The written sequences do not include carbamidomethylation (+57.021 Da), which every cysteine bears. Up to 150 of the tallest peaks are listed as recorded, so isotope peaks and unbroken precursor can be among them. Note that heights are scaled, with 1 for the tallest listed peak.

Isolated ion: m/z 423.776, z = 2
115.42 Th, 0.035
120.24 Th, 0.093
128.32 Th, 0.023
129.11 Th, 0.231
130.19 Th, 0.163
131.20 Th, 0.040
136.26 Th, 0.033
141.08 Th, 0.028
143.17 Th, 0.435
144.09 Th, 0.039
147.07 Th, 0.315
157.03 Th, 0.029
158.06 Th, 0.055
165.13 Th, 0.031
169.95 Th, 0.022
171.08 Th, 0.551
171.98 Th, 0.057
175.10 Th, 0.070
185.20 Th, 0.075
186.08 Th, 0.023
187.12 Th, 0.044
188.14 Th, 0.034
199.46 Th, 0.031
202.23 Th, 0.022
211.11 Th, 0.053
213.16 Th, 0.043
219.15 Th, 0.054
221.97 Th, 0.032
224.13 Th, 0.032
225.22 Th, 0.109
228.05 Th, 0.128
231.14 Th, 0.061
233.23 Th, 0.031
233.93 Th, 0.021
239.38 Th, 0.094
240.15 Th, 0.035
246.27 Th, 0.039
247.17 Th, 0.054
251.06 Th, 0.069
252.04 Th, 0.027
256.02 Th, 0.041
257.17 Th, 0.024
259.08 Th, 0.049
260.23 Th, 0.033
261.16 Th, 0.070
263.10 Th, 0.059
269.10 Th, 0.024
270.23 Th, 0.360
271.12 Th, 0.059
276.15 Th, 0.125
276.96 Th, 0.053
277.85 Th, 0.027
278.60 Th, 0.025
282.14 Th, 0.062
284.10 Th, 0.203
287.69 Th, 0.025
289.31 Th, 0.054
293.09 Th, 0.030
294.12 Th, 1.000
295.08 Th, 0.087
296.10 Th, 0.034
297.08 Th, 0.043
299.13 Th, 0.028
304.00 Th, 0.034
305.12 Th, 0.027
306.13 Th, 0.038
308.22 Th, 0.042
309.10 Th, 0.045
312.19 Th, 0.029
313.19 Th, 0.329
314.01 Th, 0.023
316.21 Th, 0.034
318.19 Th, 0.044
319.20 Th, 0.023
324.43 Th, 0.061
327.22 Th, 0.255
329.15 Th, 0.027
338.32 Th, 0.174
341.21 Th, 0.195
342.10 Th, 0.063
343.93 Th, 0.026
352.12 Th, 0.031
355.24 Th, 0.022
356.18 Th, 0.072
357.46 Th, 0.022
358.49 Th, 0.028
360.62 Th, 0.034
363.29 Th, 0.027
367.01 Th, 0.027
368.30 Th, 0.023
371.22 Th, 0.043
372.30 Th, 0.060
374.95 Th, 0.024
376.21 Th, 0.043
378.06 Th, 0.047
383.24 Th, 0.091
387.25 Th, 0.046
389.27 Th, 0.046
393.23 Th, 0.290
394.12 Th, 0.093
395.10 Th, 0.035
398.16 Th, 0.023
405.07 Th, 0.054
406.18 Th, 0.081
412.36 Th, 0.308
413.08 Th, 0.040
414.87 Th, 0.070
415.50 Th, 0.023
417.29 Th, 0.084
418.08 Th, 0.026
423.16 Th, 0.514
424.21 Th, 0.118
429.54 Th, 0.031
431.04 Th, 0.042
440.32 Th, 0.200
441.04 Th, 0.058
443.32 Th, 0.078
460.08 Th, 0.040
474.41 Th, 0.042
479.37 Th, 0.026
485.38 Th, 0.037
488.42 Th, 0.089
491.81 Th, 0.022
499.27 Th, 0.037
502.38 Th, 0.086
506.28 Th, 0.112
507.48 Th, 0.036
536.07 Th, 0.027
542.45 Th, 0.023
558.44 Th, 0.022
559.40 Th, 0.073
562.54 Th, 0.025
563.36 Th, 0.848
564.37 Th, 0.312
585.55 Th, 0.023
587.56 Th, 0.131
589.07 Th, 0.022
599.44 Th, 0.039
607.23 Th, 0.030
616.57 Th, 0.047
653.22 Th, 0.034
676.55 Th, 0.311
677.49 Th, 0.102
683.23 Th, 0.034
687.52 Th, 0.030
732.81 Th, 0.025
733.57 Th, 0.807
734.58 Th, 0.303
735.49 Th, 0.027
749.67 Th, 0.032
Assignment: LGIGLVFK, firm, 99%
Molecular formula: C42H71N9O9
Bond coverage: 7 of 7
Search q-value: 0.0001
Organism: Methylorubrum extorquens
Measured neutral mass: 845.537 Da
Stretches of unproven order: none
Fragment ions: y1-H2O at 129.11, a2 at 143.17, y1 at 147.07, b2 at 171.08, y2-H2O at 276.15, b3 at 284.10, y2 at 294.12, b4 at 341.21, y3 at 393.23, y3 isotope at 394.12, y4 at 506.28, y5 at 563.36, y5 isotope at 564.37, y6 at 676.55, y6 isotope at 677.49, y7 at 733.57, y7 isotope at 734.58

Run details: Origin (species): Methylorubrum extorquens PA1. The sample: strain: PA1; material: bacterial cells. Digestion was done with trypsin. Instrument: Orbitrap Fusion (fragmentation by HCD). Fragments were measured at unit resolution, so match them within 0.5 m/z.